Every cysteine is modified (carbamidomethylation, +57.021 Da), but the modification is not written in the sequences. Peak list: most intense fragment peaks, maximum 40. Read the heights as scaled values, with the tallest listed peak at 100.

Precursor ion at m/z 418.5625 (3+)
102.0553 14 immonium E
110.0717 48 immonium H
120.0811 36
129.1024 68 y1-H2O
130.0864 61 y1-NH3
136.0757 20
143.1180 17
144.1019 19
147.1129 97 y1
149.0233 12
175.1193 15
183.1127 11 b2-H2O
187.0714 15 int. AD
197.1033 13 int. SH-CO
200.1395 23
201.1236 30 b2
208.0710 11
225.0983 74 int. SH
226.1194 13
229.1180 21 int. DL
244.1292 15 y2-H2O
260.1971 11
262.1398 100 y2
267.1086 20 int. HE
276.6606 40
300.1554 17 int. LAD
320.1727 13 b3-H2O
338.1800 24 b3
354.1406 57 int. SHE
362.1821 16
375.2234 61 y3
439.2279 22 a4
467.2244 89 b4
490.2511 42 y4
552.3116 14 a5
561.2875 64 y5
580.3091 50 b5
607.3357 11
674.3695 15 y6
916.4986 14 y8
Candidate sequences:
#1 ISHELLADLDK - near certain
Modified residues: none; Monoisotopic mass: 1252.6663 Da; Precursor mass error: -0.5 ppm; Intensity explained: 81%; Backbone bonds with an ion: 9 of 10; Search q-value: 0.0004; Protein: DNA gyrase subunit A (gyrA, A0A177NR47); Residues: 130-140; Precursor neutral mass: 1252.666 Da

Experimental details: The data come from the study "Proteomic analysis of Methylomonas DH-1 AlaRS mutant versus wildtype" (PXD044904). Sample organism: Methylomonas sp. The digesting enzyme was trypsin. Spectra were acquired by HCD fragmentation; the instrument was Q Exactive Plus.